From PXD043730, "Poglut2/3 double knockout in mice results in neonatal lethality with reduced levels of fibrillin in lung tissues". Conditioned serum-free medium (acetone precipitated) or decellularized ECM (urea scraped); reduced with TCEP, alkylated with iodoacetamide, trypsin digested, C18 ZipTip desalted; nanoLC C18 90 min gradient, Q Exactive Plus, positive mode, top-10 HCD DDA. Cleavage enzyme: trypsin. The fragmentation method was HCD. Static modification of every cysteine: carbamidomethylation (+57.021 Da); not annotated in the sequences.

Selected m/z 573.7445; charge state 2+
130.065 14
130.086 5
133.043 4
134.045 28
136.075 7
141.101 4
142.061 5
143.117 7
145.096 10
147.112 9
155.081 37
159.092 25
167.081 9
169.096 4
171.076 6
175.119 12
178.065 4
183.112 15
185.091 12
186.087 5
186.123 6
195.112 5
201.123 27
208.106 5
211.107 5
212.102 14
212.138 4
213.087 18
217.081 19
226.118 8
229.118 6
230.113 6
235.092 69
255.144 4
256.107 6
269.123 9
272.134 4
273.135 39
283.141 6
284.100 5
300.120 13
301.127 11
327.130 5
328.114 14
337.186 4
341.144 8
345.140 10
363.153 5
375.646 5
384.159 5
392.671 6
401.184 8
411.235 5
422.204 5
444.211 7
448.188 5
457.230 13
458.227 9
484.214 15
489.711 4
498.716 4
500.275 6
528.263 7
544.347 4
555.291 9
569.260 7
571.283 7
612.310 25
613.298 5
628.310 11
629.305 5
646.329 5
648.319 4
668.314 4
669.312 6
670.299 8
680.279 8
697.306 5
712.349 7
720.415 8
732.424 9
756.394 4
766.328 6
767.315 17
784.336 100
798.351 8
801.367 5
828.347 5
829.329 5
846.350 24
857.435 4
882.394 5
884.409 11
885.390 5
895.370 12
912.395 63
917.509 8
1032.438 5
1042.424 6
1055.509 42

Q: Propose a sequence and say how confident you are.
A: NWRDPDQTD (almost certain, 99%)

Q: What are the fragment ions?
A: y1 at 134.045; imm. W at 159.092; internal-DP-CO at 185.091; internal-QT-H2O at 212.102; internal-DP at 213.087; y2-H2O at 217.081; internal-QT at 230.113; y2 at 235.092; internal-RD at 272.134; a2 at 273.135; b2-NH3 at 284.100; b2 at 301.127; internal-DPD at 328.114; internal-PDQ at 341.144; y3-H2O at 345.140; y3 at 363.153; b6-NH3++ at 384.159; b6++ at 392.671; b7-NH3++ at 448.188; b3 at 457.230; internal-RDPD at 484.214; b8-NH3++ at 498.716; b5 at 669.312; b6-H2O at 766.328; b6-NH3 at 767.315; b6 at 784.336; y7-H2O at 828.347; y7-NH3 at 829.329; y7 at 846.350; b7-NH3 at 895.370; b7 at 912.395; y8 at 1032.438

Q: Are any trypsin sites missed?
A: 1 (after R3).

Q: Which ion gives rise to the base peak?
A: m/z: 784.336 | Ion: b6 | Description: the first 6 residues (NWRDPD), charge 1+

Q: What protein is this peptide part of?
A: Gelsolin (Gsn, P13020), residues 393 to 401; number of other genes with the same peptide: 1.